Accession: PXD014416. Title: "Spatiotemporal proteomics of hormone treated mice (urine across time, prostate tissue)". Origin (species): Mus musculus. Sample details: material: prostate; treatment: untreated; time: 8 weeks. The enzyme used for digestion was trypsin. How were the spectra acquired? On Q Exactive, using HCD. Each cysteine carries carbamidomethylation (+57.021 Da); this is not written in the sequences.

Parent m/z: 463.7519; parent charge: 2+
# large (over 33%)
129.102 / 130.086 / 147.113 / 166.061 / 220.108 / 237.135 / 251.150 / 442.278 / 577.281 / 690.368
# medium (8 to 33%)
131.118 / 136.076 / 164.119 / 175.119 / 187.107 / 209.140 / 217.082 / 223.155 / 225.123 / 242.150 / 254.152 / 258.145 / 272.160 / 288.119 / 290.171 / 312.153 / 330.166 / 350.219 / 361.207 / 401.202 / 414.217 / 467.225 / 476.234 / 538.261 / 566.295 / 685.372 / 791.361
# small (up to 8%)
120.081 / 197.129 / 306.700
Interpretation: VHLTDAE(me)K (prob. 90%)
Modified residues: methylation on E7 | Molecular formula: C40H67N11O14 | Theoretical neutral mass: 925.4869 Da | Precursor error: +2.5 ppm | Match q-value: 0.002 | Precursor neutral mass: 925.489 Da | Order not shown by the fragments: none
Peak annotations:
ion	m/z
y1	147.11
y2	290.17
y3	361.21
y4	476.23
y5	577.28
y6	690.37
y7(2+)	414.22
b2	237.14
b3	350.22
b5	566.30
y1-H2O	129.10
y1-NH3	130.09
y2-H2O	272.16
a2	209.14
int(TD)	217.08
int(HL-CO)	223.16
int(HL)	251.15
int(TDA)	288.12
int(LTD-H2O)	312.15
int(LTD)	330.17
int(LTDA)	401.20
int(HLTD)	467.23